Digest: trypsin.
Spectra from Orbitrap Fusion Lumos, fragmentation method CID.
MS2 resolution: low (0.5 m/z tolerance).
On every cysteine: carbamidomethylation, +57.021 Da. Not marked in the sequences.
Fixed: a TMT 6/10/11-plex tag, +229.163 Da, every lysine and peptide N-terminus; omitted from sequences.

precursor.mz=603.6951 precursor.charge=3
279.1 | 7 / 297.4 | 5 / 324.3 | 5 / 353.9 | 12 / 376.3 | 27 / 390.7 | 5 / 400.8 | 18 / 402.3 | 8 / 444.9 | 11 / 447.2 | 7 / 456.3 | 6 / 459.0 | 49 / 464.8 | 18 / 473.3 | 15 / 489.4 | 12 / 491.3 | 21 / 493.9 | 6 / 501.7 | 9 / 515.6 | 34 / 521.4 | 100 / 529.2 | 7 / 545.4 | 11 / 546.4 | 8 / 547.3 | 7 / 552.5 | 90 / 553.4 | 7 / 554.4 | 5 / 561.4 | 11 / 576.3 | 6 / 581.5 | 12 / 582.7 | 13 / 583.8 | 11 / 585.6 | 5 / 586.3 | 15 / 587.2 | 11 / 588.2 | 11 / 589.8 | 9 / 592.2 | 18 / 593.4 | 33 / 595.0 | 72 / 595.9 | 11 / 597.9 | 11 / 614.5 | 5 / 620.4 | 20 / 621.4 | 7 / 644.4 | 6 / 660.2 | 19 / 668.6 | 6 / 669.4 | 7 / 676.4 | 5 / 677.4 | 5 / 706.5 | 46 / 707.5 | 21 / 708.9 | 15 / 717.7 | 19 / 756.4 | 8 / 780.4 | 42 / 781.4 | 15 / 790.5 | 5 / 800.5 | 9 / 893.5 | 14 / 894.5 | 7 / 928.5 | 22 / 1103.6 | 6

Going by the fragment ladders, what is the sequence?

Precursor m/z = 603.6951, charge = 3+, neutral mass = 1808.063 Da.

y series from the C-terminal end, starting value H2O + H+ (19.018):
y1 376.3: +357.3 = K(+229.16)
y2 491.3: +115.0 = D
y3 620.4: +129.1 = E
y4 780.4: +160.0 = C(+57.02)
y5 893.5: +113.1 = L/I
y7 1103.6: +210.1 = perhaps L/I + P (order unknown)
MH+ - last y ion: 705.5 = a stretch that the mass alone does not identify

For the b series, read from the N-terminus and start from a proton (1.007):
b2 456.3: +455.3 = perhaps E + P, or L/I + L/I, after taking off the terminal +229.16 (order unknown)
b3 593.4: +137.1 = H
b4 706.5: +113.1 = L/I

These steps get as far as [455.3 Da]HL[210.1 Da]LCEDK, leaving the gaps open. Read L as L or I.

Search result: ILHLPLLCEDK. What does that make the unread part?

[TMT6plex]-IL weighs 455.331, for the gap of 455.3.
PL weighs 210.137, for the gap of 210.1.
Peptide mass: 1808.064 Da (calculated).

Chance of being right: 99%
Annotated peaks: b3++ (297.4), b4++ (353.9), y1+ (376.3), y4++ (390.7), b5++ (402.3), y5++ (447.2), b2+ (456.3), b6++ (459.0), y2-H2O+ (473.3), y2+ (491.3), b7++ (515.6), y7++ (552.5), b3+ (593.4), precursor-H2O+++ (597.9), y3+ (620.4), y3+ isotope (621.4), b9++ (660.2), y9++ (677.4), b4+ (706.5), b4+ isotope (707.5), b10++ (717.7), y4+ (780.4), y4+ isotope (781.4), y5+ (893.5), y5+ isotope (894.5), y7+ (1103.6)